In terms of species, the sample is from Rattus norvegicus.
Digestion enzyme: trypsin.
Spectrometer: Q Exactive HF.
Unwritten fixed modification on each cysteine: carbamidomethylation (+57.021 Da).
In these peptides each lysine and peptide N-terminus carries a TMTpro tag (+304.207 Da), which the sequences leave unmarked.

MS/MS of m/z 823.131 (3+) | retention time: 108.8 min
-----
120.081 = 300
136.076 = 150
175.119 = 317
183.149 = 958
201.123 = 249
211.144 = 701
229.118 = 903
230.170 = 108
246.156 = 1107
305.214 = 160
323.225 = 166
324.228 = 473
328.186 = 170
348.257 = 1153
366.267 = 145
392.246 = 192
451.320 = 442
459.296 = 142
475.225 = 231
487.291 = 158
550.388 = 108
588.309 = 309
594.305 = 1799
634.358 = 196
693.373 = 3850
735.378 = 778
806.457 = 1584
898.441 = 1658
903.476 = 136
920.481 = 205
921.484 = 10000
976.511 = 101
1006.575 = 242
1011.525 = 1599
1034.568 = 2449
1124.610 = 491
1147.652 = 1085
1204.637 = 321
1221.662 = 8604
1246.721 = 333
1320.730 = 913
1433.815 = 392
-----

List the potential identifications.
SSDVLDILVPILYFLNDAR
Match probability: 0.99

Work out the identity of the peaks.
120.08: imm(F), 136.08: imm(Y), 175.12: y(1), 183.15: int(PI-CO), 201.12: int(LD-CO), 211.14: int(PI), 229.12: int(LD), 246.16: y(2), 305.21: cleaved tag, 324.23: int(PIL), 328.19: int(DVL), 392.25: b(1), 475.23: y(4), 487.29: int(PILY), 588.31: y(5), 594.31: b(3), 634.36: int(PILYF), 693.37: b(4), 735.38: y(6), 806.46: b(5), 898.44: y(7), 903.48: b(6)-H2O, 921.48: b(6), 1006.58: a(7), 1011.53: y(8), 1034.57: b(7), 1124.61: y(9), 1147.65: b(8), 1204.64: y(10)-NH3, 1221.66: y(10), 1246.72: b(9), 1320.73: y(11), 1433.82: y(12)

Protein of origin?
HID1 domain containing (Hid1, D4A0C3), residues 392 to 410; it is shared, with other genes numbering 1.

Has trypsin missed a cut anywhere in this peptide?
No, none.

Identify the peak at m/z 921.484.
Identity of m/z 921.484: b(6) - the first 6 residues (SSDVLD), charge 1+.